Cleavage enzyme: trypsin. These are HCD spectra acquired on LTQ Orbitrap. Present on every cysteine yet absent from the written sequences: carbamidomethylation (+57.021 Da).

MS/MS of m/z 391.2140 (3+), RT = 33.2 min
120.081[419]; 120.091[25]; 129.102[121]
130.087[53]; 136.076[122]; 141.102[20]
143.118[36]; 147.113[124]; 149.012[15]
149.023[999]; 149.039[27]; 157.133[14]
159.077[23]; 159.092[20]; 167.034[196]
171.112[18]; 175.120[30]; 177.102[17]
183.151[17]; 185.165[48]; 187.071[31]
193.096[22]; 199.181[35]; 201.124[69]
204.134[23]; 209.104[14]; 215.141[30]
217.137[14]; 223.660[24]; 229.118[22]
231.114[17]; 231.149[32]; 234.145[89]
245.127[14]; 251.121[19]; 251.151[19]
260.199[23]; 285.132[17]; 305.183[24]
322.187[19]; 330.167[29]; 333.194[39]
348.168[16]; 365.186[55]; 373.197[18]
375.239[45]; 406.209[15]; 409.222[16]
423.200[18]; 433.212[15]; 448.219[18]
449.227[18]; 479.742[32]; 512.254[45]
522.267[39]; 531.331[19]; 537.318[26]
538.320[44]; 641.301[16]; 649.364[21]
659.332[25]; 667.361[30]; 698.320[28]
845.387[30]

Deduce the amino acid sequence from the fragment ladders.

The precursor at m/z 391.2140 with charge 3+ has a neutral mass of 1170.620 Da.

y series, reading in from the C-terminus, initial value water plus a proton (19.018):
y1 147.113: +128.095 = K
y2 234.145: +87.032 = S
y3 365.186: +131.041 = M
y4 512.254: +147.068 = F
y5 641.301: +129.047 = E
y6 698.320: +57.019 = G
Last y -> MH+ (whole peptide): 473.31 = a gap (residues unknown)

b series read N-terminus first; origin at a proton (1.007):
b? 375.239: +374.232 = a gap (residues unknown)
b? 531.331: +156.092 = perhaps R, or G + V (order unknown)

Given the precursor mass, the b ion at 375.239 and the y ion at 698.320 break bonds that are 99.08 apart: V

So far the sequence reads [374.232]VGEFMSK, with masses in place of the unread parts.

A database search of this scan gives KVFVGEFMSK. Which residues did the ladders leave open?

374.232 Da is KVF, whose residues add up to 374.232.
Total: 1170.611 Da calculated, 1170.620 Da from the precursor.

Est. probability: 0.99
Fragment ions:
120.08  immonium F
147.11  y_1+
129.10  y_1-H2O+
234.15  y_2+
365.19  y_3+
130.09  y_1-NH3+
512.25  y_4+
375.24  b_3+
522.27  y_9++
698.32  y_6+
531.33  b_5+
641.30  y_5+
433.21  internal FVGE